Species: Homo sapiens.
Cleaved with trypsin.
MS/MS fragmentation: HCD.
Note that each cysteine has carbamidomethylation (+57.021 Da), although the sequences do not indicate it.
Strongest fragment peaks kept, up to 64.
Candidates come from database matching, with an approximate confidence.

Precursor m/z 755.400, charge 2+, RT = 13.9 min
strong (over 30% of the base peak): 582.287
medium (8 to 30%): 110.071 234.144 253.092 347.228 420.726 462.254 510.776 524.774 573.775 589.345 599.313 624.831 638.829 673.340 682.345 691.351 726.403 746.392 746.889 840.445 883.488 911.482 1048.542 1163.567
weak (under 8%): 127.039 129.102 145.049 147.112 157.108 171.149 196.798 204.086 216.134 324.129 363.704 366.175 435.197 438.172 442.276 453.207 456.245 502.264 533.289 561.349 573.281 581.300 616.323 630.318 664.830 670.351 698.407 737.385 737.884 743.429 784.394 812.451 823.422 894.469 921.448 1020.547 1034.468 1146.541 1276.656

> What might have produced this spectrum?
RITAFHNAHDLSK
Reliability: confident

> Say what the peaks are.
110.071 = Imm-H; 129.102 = y1-H2O; 147.112 = y1; 216.134 = y2-H2O; 234.144 = y2; 253.092 = HD internal; 324.129 = AHD internal; 347.228 = y3; 363.704 = b6^2+; 366.175 = HDL internal; 420.726 = b7^2+; 438.172 = NAHD internal; 442.276 = b4; 453.207 = HDLS internal; 456.245 = b8^2+; 462.254 = y4; 524.774 = b9^2+; 561.349 = a5; 573.281 = b10-H2O^2+; 573.775 = b10-NH3^2+; 581.300 = y5-H2O; 582.287 = b10^2+; 589.345 = b5; 599.313 = y5; 630.318 = b11-NH3^2+; 638.829 = b11^2+; 670.351 = y6; 673.340 = b12-H2O^2+; 682.345 = b12^2+; 698.407 = a6; 726.403 = b6; 746.392 = precursor-H2O^2+; 746.889 = precursor-NH3^2+; 784.394 = y7; 812.451 = a7; 823.422 = b7-NH3; 840.445 = b7; 883.488 = a8; 911.482 = b8; 921.448 = y8; 1020.547 = a9; 1048.542 = b9; 1146.541 = b10-NH3; 1163.567 = b10; 1276.656 = b11

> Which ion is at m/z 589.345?
The annotation at m/z 589.345 is b5, which stands for the first 5 residues (RITAF), charge 1+.

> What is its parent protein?
Cohesin subunit SA-2 (STAG2, Q8N3U4), residues 693 to 705.